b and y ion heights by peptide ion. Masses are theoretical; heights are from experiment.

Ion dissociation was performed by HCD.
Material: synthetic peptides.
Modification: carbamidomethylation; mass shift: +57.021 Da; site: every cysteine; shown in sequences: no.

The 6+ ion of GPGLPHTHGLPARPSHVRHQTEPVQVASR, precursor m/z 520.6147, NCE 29
155.081 13 b2
167.098 2 y3 2+
175.119 10 y1
212.103 15 b3
216.632 6 y4 2+
262.151 15 y2
280.661 5 y5 2+
325.187 20 b4
333.188 71 y3
378.722 2 y7 2+
399.206 2 b8 2+
427.717 1 b9 2+
432.257 100 y4
484.259 10 b10 2+
559.299 5 b6
560.315 61 y5
571.310 1 b17 3+
660.346 2 b7
711.716 2 b20 3+
718.054 2 y19 3+
738.397 2 b15 2+
745.398 2 b21 3+
788.412 32 b22 3+
797.405 2 b8
820.763 5 b23 3+
853.786 9 b24 3+
854.125 17 y23 3+
896.472 2 b25 3+

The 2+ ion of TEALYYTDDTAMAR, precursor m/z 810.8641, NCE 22
175.119 9 y1
231.098 20 b2
302.135 62 b3
377.197 7 y3
415.219 45 b4
549.281 9 y5
578.282 33 b5
603.758 8 y10 2+
660.300 8 y11 2+
664.308 12 y6
695.819 20 y12 2+
741.345 11 b6
779.335 20 y7
880.383 50 y8
957.420 6 b8
1043.446 100 y9
1206.510 83 y10
1319.594 14 y11
1390.631 14 y12

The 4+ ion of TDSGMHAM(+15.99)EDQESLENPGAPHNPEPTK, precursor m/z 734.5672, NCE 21
147.113 1 y1
217.082 26 b2
304.114 3 b3
345.213 5 y3
382.196 1 y11 3+
424.157 2 b8 2+
460.235 10 y8 2+
463.225 1 y13 3+
488.679 3 b9 2+
492.176 1 b5
495.754 3 y9 2+
500.920 4 y14 3+
524.265 4 y10 2+
529.930 5 y15 3+
546.192 16 b10 2+
571.309 4 y5
572.791 43 y11 2+
572.944 2 y16 3+
610.221 25 b11 2+
615.631 6 y17 3+
629.235 2 b6
629.812 37 y12 2+
653.973 2 y18 3+
674.743 55 b12 2+
694.334 68 y13 2+
696.987 2 y19 3+
700.272 4 b7
718.259 25 b13 2+
750.876 41 y14 2+
769.678 2 y21 3+
774.801 11 b14 2+
794.392 100 y15 2+
815.364 2 y22 3+
839.322 8 b15 2+
847.307 4 b8
858.913 45 y16 2+
864.352 1 b24 3+
878.052 4 y24 3+
896.343 6 b16 2+
907.062 36 y25 3+
919.463 12 y8
922.942 9 y17 2+
945.405 6 y26 3+
976.350 5 b9
980.456 3 y18 2+
1047.522 2 y10
1091.377 8 b10
1144.575 4 y11
1219.435 5 b11
1348.478 3 b12
1435.510 2 b13

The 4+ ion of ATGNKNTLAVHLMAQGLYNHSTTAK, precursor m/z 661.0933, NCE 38
147.113 100 y1
173.092 21 b2
218.150 24 y2
319.198 22 y3
322.672 13 y6 2+
344.156 8 b4
420.245 15 y4
472.251 13 b5
507.277 37 y5
554.299 38 b11 2+
586.294 17 b6
610.841 21 b12 2+
644.336 45 y6
676.361 18 b13 2+
687.342 28 b7
711.880 14 b14 2+
758.379 39 y7
800.426 19 b8
871.463 22 b9
921.442 25 y8
970.532 44 b10
1091.548 15 y10
1107.591 11 b11
1290.644 12 y12

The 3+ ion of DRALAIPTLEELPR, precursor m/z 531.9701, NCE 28
175.119 2 y1
264.150 1 b5 2+
272.135 1 b2
272.172 10 y2
320.692 1 b6 2+
322.174 1 y5 2+
369.219 2 b7 2+
378.716 3 y6 2+
385.256 9 y3
419.743 2 b8 2+
456.257 3 b4
476.285 1 b9 2+
477.766 58 y8 2+
514.298 22 y4
527.294 47 b5
534.308 1 y9 2+
540.806 1 b10 2+
605.327 1 b11 2+
640.378 100 b6
643.341 39 y5
756.425 23 y6
838.478 12 b8
857.473 14 y7
951.562 2 b9
954.525 19 y8
1080.605 1 b10
1209.647 1 b11

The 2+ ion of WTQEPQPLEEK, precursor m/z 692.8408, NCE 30
147.113 4 y1
276.155 10 y2
288.134 16 b2
405.198 8 y3
416.193 7 b3
420.727 14 y7 2+
518.282 2 y4
545.235 13 b4
549.277 3 y9 2+
599.801 2 y10 2+
615.335 66 y5
642.288 2 b5
743.393 2 y6
770.347 4 b6
840.446 100 y7
969.489 19 y8
980.484 1 b8
1097.547 17 y9
1109.526 1 b9
1198.595 15 y10
1238.569 1 b10

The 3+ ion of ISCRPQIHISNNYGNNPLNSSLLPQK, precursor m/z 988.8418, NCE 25
372.224 83 y3
496.758 9 b8 2+
553.300 8 b9 2+
596.816 9 b10 2+
710.859 8 b12 2+
792.391 27 b13 2+
820.902 6 b14 2+
886.499 7 y8
934.945 61 b16 2+
1040.013 10 b18 2+
1055.537 8 y19 2+
1096.636 26 y10
1105.594 20 b9
1184.067 7 b21 2+
1240.609 11 b22 2+
1297.151 100 b23 2+
1381.743 8 y13

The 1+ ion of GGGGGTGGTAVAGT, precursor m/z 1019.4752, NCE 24
248.124 1 y3
347.193 1 y4
387.162 2 b6
418.230 1 y5
444.184 2 b7
501.205 3 b8
519.277 5 y6
576.299 6 y7
602.253 11 b9
633.320 12 y8
673.290 31 b10
734.368 5 y9
772.358 100 b11
791.389 5 y10
843.396 85 b12
848.411 5 y11
900.417 27 b13
905.432 8 y12
962.454 1 y13

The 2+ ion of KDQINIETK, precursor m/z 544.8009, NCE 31
147.113 33 y1
244.129 14 b2
248.160 100 y2
300.161 1 b5 2+
372.188 6 b3
377.203 19 y3
485.272 11 b4
490.287 14 y4
599.315 14 b5
604.330 38 y5
712.399 22 b6
717.414 27 y6
841.441 41 b7
845.473 32 y7
942.489 16 b8
960.500 93 y8

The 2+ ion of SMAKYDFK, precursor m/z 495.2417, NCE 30
147.113 31 y1
219.080 35 b2
290.117 8 b3
294.181 100 y2
350.687 2 y5 2+
386.205 11 y6 2+
409.208 10 y3
418.212 4 b4
451.726 10 y7 2+
572.271 28 y4
581.275 7 b5
696.302 52 b6
700.366 24 y5
771.404 77 y6
843.371 5 b7
902.444 4 y7

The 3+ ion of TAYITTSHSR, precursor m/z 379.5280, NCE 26
173.092 33 b2
175.119 9 y1
200.109 3 y3 2+
243.625 3 y4 2+
262.151 5 y2
294.148 6 y5 2+
336.155 4 b3
344.672 33 y6 2+
399.210 7 y3
401.214 31 y7 2+
482.746 31 y8 2+
486.242 19 y4
518.265 14 y9 2+
587.290 29 y5
688.337 100 y6
801.421 12 y7